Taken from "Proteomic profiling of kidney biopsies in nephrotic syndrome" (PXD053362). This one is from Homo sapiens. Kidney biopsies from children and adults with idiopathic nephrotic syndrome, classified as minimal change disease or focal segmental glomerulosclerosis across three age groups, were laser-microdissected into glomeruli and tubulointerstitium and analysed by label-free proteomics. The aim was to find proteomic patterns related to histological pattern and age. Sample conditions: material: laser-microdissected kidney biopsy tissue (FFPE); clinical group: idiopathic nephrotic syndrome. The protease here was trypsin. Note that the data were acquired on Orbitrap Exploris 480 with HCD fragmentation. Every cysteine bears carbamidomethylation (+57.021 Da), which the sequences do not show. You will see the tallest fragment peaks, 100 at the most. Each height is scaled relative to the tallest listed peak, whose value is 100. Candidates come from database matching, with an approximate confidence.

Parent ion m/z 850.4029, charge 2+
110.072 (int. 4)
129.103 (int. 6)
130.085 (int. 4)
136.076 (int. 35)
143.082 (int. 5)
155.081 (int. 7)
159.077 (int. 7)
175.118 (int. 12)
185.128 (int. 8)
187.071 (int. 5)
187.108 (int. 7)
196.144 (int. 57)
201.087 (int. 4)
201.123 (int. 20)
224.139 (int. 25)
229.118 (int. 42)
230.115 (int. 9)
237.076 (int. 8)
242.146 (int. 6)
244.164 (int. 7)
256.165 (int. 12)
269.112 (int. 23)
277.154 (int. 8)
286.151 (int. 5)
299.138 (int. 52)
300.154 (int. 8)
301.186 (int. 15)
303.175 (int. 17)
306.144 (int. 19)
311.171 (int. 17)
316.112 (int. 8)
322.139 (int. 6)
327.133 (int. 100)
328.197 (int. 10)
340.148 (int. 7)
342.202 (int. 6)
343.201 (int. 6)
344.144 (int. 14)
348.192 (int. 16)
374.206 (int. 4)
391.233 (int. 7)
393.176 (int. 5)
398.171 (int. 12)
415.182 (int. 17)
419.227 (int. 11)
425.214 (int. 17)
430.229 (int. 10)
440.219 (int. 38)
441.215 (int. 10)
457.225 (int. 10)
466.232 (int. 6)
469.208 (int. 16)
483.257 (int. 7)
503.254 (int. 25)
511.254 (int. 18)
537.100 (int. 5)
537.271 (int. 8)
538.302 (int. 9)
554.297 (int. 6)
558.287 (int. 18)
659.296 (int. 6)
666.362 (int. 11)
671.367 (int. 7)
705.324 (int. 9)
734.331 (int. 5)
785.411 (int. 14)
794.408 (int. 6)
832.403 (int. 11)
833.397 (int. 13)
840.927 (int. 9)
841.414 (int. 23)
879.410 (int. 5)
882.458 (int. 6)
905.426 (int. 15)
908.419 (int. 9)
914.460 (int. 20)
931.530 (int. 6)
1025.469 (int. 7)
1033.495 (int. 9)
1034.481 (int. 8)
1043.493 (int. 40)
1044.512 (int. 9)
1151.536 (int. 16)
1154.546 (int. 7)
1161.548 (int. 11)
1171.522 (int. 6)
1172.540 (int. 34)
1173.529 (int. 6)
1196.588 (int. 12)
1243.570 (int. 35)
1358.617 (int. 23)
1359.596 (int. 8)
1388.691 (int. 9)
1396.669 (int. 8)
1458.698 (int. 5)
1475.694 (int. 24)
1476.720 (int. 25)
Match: IDLDAEEENIQEGPK
Assignment confidence: 0.99
PTMs: none | Chemical formula: C71H114N18O30 | Calculated mass: 1698.7948 Da | Bond coverage: 12 of 14 | Organism: Homo sapiens | Precursor neutral mass: 1698.791 Da
Fragment matches: 129.103: y1-18, 130.085: y1-17, 201.123: a2, 229.118: b2, 244.164: y2, 300.154: internal LDA, 301.186: y3, 316.112: internal DAE, 342.202: b3, 344.144: internal DLD, 415.182: internal DLDA, 430.229: y4, 457.225: b4, 558.287: y5, 671.367: y6, 785.411: y7, 914.460: y8, 1043.493: y9, 1154.546: y10-18, 1172.540: y10, 1243.570: y11, 1358.617: y12